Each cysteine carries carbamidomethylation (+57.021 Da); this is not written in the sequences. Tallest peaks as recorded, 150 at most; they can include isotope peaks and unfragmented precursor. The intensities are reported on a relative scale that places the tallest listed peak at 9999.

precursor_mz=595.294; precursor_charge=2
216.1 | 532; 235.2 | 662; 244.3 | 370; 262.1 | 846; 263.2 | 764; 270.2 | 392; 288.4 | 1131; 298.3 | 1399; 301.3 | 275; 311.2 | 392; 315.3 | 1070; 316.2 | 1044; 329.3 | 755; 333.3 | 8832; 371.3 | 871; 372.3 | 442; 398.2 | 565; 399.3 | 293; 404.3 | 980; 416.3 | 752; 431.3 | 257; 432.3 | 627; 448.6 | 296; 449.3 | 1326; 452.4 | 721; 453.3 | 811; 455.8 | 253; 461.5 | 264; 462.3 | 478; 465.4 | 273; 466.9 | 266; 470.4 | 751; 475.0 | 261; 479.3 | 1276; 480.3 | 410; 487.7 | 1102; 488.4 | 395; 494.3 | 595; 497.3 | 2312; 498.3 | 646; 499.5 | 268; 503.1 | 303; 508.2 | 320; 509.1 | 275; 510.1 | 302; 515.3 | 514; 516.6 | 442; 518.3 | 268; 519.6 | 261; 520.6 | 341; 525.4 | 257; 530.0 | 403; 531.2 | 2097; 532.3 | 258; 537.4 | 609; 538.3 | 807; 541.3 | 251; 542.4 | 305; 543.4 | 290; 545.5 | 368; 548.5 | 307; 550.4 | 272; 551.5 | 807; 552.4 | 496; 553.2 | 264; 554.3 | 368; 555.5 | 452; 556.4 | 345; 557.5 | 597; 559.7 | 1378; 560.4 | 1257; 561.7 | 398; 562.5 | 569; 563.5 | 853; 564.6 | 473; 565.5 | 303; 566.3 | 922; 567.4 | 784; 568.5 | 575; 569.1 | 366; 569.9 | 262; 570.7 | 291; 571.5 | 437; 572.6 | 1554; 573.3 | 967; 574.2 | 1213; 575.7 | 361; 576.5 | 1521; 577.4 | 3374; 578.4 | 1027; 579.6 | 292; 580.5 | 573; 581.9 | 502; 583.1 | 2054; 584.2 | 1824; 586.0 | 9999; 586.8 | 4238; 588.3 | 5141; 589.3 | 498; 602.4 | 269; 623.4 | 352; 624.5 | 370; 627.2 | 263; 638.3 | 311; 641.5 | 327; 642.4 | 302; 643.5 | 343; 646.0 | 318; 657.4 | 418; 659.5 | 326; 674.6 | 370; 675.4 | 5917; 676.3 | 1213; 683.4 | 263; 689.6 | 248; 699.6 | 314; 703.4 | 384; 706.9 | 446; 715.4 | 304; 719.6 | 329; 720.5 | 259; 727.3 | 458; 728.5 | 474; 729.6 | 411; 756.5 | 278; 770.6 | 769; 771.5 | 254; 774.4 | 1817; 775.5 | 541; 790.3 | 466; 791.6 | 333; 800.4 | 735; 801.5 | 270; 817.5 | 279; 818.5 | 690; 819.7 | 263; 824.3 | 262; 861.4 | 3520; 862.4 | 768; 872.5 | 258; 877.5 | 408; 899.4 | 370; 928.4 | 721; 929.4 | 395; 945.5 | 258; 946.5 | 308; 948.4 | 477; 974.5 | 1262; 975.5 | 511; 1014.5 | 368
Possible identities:
  NTLSVSGPGDSR [99%]
Modifications: none; Theoretical neutral mass: 1188.5735 Da; Explained intensity: 34%; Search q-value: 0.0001; Source protein: F-box only protein 17 (CGI_10017220, K1RXB8); Precursor neutral mass: 1188.573 Da
Matched peaks: 216.1 (b(2)), 262.1 (y(2)), 301.3 (a(3)), 398.2 (b(4)-18), 487.7 (y(10)^2+), 497.3 (b(5)-18), 515.3 (b(5)), 531.2 (y(5)), 532.3 (y(5) isotope), 538.3 (y(11)^2+), 586.0 (p-18^2+), 588.3 (y(6)), 589.3 (y(6) isotope), 602.4 (b(6)), 659.5 (b(7)), 675.4 (y(7)), 676.3 (y(7) isotope), 774.4 (y(8)), 775.5 (y(8) isotope), 861.4 (y(9)), 862.4 (y(9) isotope), 928.4 (b(10)), 929.4 (b(10) isotope), 974.5 (y(10)), 975.5 (y(10) isotope)

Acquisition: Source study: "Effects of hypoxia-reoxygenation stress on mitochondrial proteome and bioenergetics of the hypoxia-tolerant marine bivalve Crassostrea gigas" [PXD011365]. Source species: Magallana gigas. Experimental condition: material: gill mitochondria; extract: phosphoprotein-enriched mitochondrial proteins. The protein sample was treated with trypsin for digestion. Fragment masses are of low resolution, good to about 0.5 m/z.